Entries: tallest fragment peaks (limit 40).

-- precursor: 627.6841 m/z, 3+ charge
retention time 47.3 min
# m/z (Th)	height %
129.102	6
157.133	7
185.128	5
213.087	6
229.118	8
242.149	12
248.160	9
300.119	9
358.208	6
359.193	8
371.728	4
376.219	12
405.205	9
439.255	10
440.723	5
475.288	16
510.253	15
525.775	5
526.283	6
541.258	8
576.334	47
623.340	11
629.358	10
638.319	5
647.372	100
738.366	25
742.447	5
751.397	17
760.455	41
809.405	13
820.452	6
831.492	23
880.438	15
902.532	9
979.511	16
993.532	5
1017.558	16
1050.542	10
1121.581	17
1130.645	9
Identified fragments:
m/z 248.16: y_2
m/z 376.22: y_3
m/z 475.29: y_4
m/z 576.33: y_5
m/z 647.37: y_6
m/z 760.46: y_7
m/z 831.49: y_8
m/z 902.53: y_9
m/z 1017.56: y_10
m/z 1130.65: y_11
m/z 820.45: y_16²⁺
m/z 242.15: b_3
m/z 541.26: b_6
m/z 638.32: b_7
m/z 751.40: b_8
m/z 979.51: b_10
m/z 1050.54: b_11
m/z 1121.58: b_12
m/z 129.10: y_1-H2O
m/z 358.21: y_3-H2O
m/z 359.19: y_3-NH3
m/z 629.36: y_6-H2O
m/z 742.45: y_7-H2O
m/z 371.73: y_7-H2O²⁺
m/z 157.13: int. AI-CO
m/z 185.13: int. AI
m/z 213.09: int. PD
m/z 229.12: int. LD
m/z 300.12: int. PDS
m/z 439.26: int. PILD
m/z 510.25: int. PDSPI
m/z 623.34: int. PDSPIL
Peptide: AGLPDSPILDAAIATVQTK
Certainty: 0.99
Modified residues: none | Molecular formula: C83H141N21O28 | Calculated monoisotopic mass: 1880.0255 Da | Cleavages seen: 13 of 18 | From protein: Glutamate--tRNA ligase (gltX, B2UN91) | Protein positions: 305-323 | Measured neutral mass: 1880.030 Da | Order not shown by the fragments: A1-L3, P4-S6, T18-K19

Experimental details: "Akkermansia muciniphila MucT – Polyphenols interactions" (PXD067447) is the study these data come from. Species sampled: Akkermansia muciniphila ATCC BAA-835. Sample conditions: strain: MucT (ATCC BAA-835); material: cells; medium: basal medium; treatment: vehicle control; time: 21 h. The digest was prepared with trypsin. Which instrument and fragmentation? Orbitrap Exploris 480 and HCD.